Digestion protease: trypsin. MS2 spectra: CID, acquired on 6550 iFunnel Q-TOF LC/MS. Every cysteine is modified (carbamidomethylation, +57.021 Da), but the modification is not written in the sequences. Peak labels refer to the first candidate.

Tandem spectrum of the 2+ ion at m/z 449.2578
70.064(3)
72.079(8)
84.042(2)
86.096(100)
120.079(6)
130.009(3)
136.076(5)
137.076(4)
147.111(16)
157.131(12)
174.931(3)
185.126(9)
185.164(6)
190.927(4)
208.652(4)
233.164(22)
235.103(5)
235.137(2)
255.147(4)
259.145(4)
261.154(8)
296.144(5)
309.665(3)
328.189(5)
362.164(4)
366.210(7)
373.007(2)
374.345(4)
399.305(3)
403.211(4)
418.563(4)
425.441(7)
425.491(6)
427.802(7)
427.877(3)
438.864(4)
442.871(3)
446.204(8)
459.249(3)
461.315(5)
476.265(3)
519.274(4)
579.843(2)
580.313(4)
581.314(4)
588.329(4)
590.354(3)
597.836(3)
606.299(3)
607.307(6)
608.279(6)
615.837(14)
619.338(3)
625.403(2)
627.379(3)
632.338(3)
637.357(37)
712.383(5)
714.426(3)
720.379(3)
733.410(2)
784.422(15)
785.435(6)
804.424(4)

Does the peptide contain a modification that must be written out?
No, none.

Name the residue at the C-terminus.
K = lysine.

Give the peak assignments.
147.111 is y1 +K | 637.357 is y5 | 784.422 is y6 +F | 588.329 is b5 | 619.338 is y5-H2O | 233.164 is a2 | 328.189 is internal-DVL | 72.079 is imm. V | 86.096 is imm. L/I | 120.079 is imm. F | 136.076 is imm. Y

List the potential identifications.
IFDVLYK
Certainty: probable

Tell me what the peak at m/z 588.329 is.
m/z 588.329 is labelled b5, which refers to the first 5 residues (IFDVL), charge 1+.

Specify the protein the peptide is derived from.
Calnexin homolog (L484_004691, W9S9M2, Morus notabilis), residues 435 to 441.

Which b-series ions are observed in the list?
b5.